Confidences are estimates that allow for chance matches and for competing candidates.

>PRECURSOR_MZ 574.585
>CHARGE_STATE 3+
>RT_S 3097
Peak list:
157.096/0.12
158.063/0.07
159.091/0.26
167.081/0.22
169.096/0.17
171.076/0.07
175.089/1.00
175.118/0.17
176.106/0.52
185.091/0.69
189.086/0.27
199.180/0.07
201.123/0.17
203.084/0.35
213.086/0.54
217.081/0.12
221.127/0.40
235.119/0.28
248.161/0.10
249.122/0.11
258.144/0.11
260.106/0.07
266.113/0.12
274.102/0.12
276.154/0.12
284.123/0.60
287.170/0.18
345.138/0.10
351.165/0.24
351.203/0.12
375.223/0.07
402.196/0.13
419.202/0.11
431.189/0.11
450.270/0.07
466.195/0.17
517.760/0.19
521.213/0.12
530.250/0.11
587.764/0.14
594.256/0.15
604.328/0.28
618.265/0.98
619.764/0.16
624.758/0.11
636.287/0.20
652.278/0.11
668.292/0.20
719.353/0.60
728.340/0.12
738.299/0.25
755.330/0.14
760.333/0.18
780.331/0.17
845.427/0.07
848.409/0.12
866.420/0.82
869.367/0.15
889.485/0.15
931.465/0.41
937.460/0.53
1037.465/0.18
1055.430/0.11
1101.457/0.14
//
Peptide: MAPSPHGTYWQDGM[Oxidation]K, 99%
Mods: oxidation on M14; Chemical formula: C75H108N20O23S2; Calculated monoisotopic mass: 1720.7338 Da; Bond coverage: 8 of 14; Order taken from the database: M1-A2, P3-S4, G7-Y9, G13-K15
Assigned peaks: {"159.091": "immonium W", "175.089": "a2", "203.084": "b2", "287.170": "y3-64", "351.165": "y3", "402.196": "y4-64", "419.202": "int. PSPH", "466.195": "y4", "587.764": "y10-64^2", "594.256": "y5", "619.764": "y10^2", "636.287": "y11-64^2", "668.292": "y11^2", "760.333": "y13^2", "780.331": "y6", "1037.465": "y9-64", "1101.457": "y9"}

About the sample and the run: Digest: trypsin. Source instrument: Q Exactive.